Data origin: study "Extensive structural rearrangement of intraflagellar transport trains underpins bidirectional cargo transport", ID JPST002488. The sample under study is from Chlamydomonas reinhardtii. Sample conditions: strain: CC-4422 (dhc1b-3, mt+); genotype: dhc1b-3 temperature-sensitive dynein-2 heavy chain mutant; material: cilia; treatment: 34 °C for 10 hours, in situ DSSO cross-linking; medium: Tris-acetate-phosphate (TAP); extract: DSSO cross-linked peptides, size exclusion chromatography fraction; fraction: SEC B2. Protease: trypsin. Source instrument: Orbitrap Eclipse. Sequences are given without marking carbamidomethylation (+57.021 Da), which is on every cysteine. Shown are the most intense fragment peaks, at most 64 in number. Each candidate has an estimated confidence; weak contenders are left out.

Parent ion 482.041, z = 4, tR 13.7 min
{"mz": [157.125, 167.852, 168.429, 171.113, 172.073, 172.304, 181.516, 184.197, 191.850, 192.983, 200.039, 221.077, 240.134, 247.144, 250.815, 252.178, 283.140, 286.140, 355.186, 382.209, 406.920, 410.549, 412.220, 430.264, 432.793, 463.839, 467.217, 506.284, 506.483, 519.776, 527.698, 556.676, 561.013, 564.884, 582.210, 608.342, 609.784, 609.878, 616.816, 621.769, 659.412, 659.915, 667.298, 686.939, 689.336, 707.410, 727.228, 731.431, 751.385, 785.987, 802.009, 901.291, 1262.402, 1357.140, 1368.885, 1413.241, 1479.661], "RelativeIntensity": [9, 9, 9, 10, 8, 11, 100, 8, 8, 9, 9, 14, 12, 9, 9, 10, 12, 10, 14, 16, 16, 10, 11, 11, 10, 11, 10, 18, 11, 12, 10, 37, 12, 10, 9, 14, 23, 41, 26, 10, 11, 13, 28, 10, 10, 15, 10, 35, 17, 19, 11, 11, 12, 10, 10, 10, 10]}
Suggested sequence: KEPGPVVFVLKPKPHPR, high, 99%
Modified residues: none
Calculated monoisotopic mass: 1924.1411 Da
Matched intensity: 30%
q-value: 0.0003
Neutral mass: 1924.135 Da
Order not fixed by the main ion series: K1-E2, P5-V6, F8-L10, P12-K13, P14-R17
Peak identities: b2-H2O (240.134) | y10^3+ (406.920) | b4 (412.220) | y7^2+ (430.264) | y4 (506.284) | y15^3+ (556.676) | b6 (608.342) | y10^2+ (609.878) | y11^2+ (659.412) | y11^2+ 13C (659.915) | b7 (707.410) | y6 (731.431) | y14^2+ (785.987)